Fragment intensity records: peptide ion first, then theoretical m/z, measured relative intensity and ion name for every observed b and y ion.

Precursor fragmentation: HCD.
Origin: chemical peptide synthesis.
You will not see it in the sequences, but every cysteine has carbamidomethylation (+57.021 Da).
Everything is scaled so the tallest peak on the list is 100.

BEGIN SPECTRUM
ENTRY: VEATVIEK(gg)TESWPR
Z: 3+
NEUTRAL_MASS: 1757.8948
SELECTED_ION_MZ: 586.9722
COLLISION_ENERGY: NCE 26
m/z  Abund [%]  Annotation
175.119  3  y(1)
229.118  64  b(2)
272.172  30  y(2)
300.155  11  b(3)
401.203  10  b(4)
458.251  13  y(3)
500.271  8  b(5)
509.259  13  y(7)^2
543.295  2  b(9)^2
545.283  25  y(4)
573.781  12  y(8)^2
613.356  2  b(6)
630.323  37  y(9)^2
651.333  1  b(11)^2
674.326  19  y(5)
679.857  21  y(10)^2
730.381  25  y(11)^2
742.398  1  b(7)
765.899  100  y(12)^2
775.373  29  y(6)
830.420  34  y(13)^2
1017.511  12  y(7)
1146.554  18  y(8)
1259.638  13  y(9)
1358.706  1  y(10)
END SPECTRUM

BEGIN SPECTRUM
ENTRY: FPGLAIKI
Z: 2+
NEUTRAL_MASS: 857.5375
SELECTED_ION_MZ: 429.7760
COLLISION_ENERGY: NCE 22
m/z  Abund [%]  Annotation
132.102  7  y(1)
245.128  10  b(2)
260.197  8  y(2)
302.150  2  b(3)
356.242  100  y(7)^2
364.229  2  b(7)^2
373.281  2  y(3)
415.234  3  b(4)
444.318  7  y(4)
486.271  4  b(5)
557.402  2  y(5)
599.355  9  b(6)
614.424  25  y(6)
711.476  18  y(7)
727.450  5  b(7)
END SPECTRUM

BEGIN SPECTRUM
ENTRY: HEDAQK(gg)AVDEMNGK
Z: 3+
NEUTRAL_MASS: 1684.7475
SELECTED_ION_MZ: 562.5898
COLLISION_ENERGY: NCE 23
m/z  Abund [%]  Annotation
147.113  5  y(1)
204.134  7  y(2)
267.109  7  b(2)
318.177  7  y(3)
382.136  9  b(3)
396.681  5  y(7)^2
412.188  46  b(6)^2
447.707  55  b(7)^2
449.218  10  y(4)
453.173  11  b(4)
497.241  55  b(8)^2
553.269  41  y(9)^2
554.755  19  b(9)^2
578.260  18  y(5)
581.231  61  b(5)
619.276  9  b(10)^2
652.817  8  y(11)^2
684.796  7  b(11)^2
693.287  100  y(6)
710.330  7  y(12)^2
741.818  3  b(12)^2
774.852  11  y(13)^2
792.356  96  y(7)
823.369  8  b(6)
863.393  62  y(8)
894.406  6  b(7)
1105.531  6  y(9)
END SPECTRUM

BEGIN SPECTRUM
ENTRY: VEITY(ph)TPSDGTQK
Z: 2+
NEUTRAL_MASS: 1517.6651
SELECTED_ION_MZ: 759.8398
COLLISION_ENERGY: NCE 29
m/z  Abund [%]  Annotation
147.113  3  y(1)
229.118  100  b(2)
275.171  2  y(2)
342.202  16  b(3)
376.219  2  y(3)
433.241  22  y(4)
443.250  11  b(4)
548.267  7  y(5)
589.242  33  y(10)^2
635.299  6  y(6)
645.784  42  y(11)^2
686.280  4  b(5)
732.352  86  y(7)
787.327  4  b(6)
833.400  63  y(8)
1076.430  60  y(9)
1177.477  97  y(10)
1290.561  33  y(11)
1419.604  1  y(12)
END SPECTRUM

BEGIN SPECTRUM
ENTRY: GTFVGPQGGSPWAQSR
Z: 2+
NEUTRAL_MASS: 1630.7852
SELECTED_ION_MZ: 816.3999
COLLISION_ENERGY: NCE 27
m/z  Abund [%]  Annotation
159.076  1  b(2)
175.119  6  y(1)
262.151  15  y(2)
306.145  40  b(3)
390.210  14  y(3)
405.213  16  b(4)
461.247  14  y(4)
462.235  13  b(5)
537.260  3  y(10)^2
585.786  100  y(11)^2
614.297  83  y(12)^2
647.326  3  y(5)
663.831  35  y(13)^2
687.346  4  b(7)
737.365  16  y(14)^2
744.379  55  y(6)
801.389  2  b(9)
831.411  15  y(7)
888.421  28  b(10)
945.454  51  y(9)
1073.512  8  y(10)
1170.565  61  y(11)
1171.553  26  b(12)
1227.587  100  y(12)
1242.590  1  b(13)
1326.655  7  y(13)
1370.649  1  b(14)
END SPECTRUM

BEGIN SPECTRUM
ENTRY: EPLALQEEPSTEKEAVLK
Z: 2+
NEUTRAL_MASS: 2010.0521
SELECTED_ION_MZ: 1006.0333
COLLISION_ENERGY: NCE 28
m/z  Abund [%]  Annotation
147.113  11  y(1)
260.197  15  y(2)
340.187  5  b(3)
359.265  6  y(3)
411.224  18  b(4)
430.302  8  y(4)
524.308  18  b(5)
559.345  6  y(5)
652.366  12  b(6)
687.440  11  y(6)
744.383  6  y(13)^2
781.409  12  b(7)
800.925  15  y(14)^2
836.444  23  y(15)^2
876.439  5  b(16)^2
892.986  11  y(16)^2
910.452  23  b(8)
932.981  5  b(17)^2
941.512  26  y(17)^2
1101.615  100  y(10)
1230.658  36  y(11)
1324.627  5  b(12)
1359.700  50  y(12)
1487.759  41  y(13)
1600.843  32  y(14)
1671.880  11  y(15)
1751.870  12  b(16)
1864.954  5  b(17)
END SPECTRUM

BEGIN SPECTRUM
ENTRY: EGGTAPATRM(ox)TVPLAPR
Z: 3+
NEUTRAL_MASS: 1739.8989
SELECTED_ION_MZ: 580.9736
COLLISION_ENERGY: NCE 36
m/z  Abund [%]  Annotation
175.119  5  y(1)
187.071  3  b(2)
272.172  8  y(2)
277.176  14  y(5)^2
343.209  8  y(3)
456.293  9  y(4)
553.346  100  y(5)
579.327  3  y(10)^2
614.845  6  y(11)^2
652.414  9  y(6)
663.372  73  y(12)^2
698.890  12  y(13)^2
753.462  5  y(7)
777.925  6  y(15)^2
806.435  3  y(16)^2
END SPECTRUM

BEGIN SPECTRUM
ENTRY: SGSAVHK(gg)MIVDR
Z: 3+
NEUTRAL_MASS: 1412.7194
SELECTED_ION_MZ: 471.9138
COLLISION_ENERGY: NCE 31
m/z  Abund [%]  Annotation
145.061  40  b(2)
175.119  27  y(1)
232.093  11  b(3)
290.146  11  y(2)
303.130  3  b(4)
389.214  43  y(3)
391.201  4  b(7)^2
402.198  2  b(5)
438.242  9  y(6)^2
456.721  2  b(8)^2
502.298  37  y(4)
506.771  75  y(7)^2
539.257  4  b(6)
556.306  37  y(8)^2
591.824  41  y(9)^2
633.339  36  y(5)
635.340  100  y(10)^2
663.851  71  y(11)^2
781.395  2  b(7)
875.477  29  y(6)
912.436  2  b(8)
1012.536  16  y(7)
END SPECTRUM

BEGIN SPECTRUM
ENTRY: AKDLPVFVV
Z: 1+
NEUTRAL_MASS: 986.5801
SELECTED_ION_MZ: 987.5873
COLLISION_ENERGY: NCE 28
m/z  Abund [%]  Annotation
200.139  4  b(2)
315.166  11  b(3)
364.223  12  y(3)
428.250  29  b(4)
525.303  10  b(5)
560.344  100  y(5)
624.372  40  b(6)
673.428  10  y(6)
771.440  64  b(7)
870.508  99  b(8)
END SPECTRUM

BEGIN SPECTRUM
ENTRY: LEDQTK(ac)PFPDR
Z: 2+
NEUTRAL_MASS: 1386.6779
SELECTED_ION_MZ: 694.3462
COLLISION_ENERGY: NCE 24
m/z  Abund [%]  Annotation
175.119  5  y(1)
243.134  12  b(2)
290.146  1  y(2)
358.161  5  b(3)
387.199  26  y(3)
401.216  1  y(6)^2
451.740  1  y(7)^2
486.219  6  b(4)
515.769  3  y(8)^2
534.267  4  y(4)
573.283  8  y(9)^2
587.267  6  b(5)
631.320  100  y(5)
637.804  2  y(10)^2
757.373  18  b(6)
801.425  18  y(6)
854.425  1  b(7)
902.473  18  y(7)
1001.494  5  b(8)
1030.532  5  y(8)
1145.559  18  y(9)
1274.601  2  y(10)
END SPECTRUM

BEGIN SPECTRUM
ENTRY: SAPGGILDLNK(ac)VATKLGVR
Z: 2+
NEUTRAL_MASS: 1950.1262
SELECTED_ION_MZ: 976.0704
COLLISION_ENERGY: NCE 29
m/z  Abund [%]  Annotation
175.119  5  y(1)
331.209  7  y(3)
370.172  2  b(5)
444.293  7  y(4)
483.256  2  b(6)
572.388  3  y(5)
596.340  1  b(7)
673.436  5  y(6)
678.404  3  y(12)^2
711.367  1  b(8)
734.946  6  y(13)^2
744.473  15  y(7)
819.999  4  y(15)^2
824.451  1  b(9)
843.541  11  y(8)
889.015  10  b(18)^2
897.036  100  y(17)^2
1013.647  7  y(9)
1127.690  12  y(10)
1240.774  13  y(11)
1355.801  17  y(12)
1468.885  13  y(13)
END SPECTRUM

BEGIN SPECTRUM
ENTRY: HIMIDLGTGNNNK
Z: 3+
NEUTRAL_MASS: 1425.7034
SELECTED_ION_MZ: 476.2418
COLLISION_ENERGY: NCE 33
m/z  Abund [%]  Annotation
131.081  6  y(2)^2
147.113  16  y(1)
251.150  59  b(2)
261.156  9  y(2)
305.655  2  b(5)^2
324.159  4  y(6)^2
375.199  8  y(3)
382.191  30  b(3)
409.212  4  y(8)^2
489.242  9  y(4)
495.275  22  b(4)
546.263  37  y(5)
610.302  100  b(5)
647.311  15  y(6)
704.332  24  y(7)
723.386  6  b(6)
780.407  5  b(7)
817.416  2  y(8)
END SPECTRUM

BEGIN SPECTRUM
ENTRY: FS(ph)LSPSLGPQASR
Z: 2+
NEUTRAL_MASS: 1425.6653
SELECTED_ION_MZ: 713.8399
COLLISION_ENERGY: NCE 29
m/z  Abund [%]  Annotation
175.119  4  y(1)
262.151  3  y(2)
315.074  3  b(2)
333.188  3  y(3)
408.222  2  y(8)^2
456.749  31  y(9)^2
500.265  7  y(10)^2
515.190  3  b(4)
558.299  10  y(5)
615.321  37  y(6)
728.405  8  y(7)
815.437  8  y(8)
912.490  100  y(9)
999.522  29  y(10)
1112.606  4  y(11)
END SPECTRUM

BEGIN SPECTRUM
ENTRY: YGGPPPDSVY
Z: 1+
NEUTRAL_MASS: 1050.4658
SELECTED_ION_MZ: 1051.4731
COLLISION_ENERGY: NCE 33
m/z  Abund [%]  Annotation
278.114  10  b(3)
375.166  14  b(4)
472.219  19  b(5)
580.261  8  y(5)
677.314  100  y(6)
684.299  7  b(7)
771.331  4  b(8)
774.367  68  y(7)
831.388  15  y(8)
870.399  9  b(9)
END SPECTRUM